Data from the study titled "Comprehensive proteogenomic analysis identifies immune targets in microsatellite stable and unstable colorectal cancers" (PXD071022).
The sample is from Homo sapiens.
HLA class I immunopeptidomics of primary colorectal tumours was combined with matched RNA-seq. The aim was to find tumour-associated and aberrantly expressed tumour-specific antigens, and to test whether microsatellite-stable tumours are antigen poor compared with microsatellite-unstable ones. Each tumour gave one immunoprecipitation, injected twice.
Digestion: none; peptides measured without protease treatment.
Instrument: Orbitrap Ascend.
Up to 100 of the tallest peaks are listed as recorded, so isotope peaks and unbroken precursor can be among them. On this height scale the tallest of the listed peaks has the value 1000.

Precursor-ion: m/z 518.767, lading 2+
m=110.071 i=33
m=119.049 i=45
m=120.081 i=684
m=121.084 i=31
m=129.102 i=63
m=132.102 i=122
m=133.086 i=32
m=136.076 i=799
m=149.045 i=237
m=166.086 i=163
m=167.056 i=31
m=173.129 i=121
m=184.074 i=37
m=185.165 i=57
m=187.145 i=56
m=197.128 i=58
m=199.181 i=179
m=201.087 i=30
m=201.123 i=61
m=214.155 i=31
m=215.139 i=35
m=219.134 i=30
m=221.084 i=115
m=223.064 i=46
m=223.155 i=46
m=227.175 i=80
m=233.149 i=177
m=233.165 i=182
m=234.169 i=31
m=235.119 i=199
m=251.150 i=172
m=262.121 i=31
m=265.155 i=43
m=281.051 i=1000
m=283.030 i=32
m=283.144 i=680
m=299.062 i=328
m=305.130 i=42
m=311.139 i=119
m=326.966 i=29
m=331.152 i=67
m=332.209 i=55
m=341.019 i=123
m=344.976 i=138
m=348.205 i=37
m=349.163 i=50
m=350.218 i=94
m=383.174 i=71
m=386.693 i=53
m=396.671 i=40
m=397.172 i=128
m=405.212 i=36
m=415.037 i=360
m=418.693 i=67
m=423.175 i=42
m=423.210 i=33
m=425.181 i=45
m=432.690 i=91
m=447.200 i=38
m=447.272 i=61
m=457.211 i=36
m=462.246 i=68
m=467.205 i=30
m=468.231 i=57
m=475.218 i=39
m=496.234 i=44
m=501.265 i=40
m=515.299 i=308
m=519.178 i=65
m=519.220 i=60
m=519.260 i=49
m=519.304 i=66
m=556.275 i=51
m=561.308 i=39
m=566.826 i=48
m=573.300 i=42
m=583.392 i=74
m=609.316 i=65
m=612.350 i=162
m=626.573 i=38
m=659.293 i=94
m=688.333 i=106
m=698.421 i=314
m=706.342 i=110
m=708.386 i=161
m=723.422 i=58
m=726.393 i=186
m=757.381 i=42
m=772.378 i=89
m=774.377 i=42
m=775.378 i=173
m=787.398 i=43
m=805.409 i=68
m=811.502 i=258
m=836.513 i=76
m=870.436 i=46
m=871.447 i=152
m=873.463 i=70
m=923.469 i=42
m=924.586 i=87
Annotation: 166.086 (y_1 +F), 265.155 (y_2 +V), 515.299 (y_4 +HL), 612.350 (y_5 +P), 726.393 (y_6 +N), 873.463 (y_7 +F), 311.139 (b_2 +YF), 425.181 (b_3 +N), 659.293 (b_5 +PH), 772.378 (b_6 +L), 386.693 (b_6(2+)), 871.447 (b_7 +V), 283.144 (a_2), 348.205 (PHL internal), 349.163 (NPH internal), 350.218 (HLV internal), 447.272 (PHLV internal), 462.246 (NPHL internal), 496.234 (FNPH internal), 110.071 (imm. H), 120.081 (imm. F), 136.076 (imm. Y), 121.084 (imm. F+i)
Peptide: YFNPHLVF
Probability correct: 0.99
Mods: none
Explained intensity: 35%
Bond coverage: 7 of 7
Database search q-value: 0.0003
Measured neutral mass: 1035.519 Da
Order taken from the database: none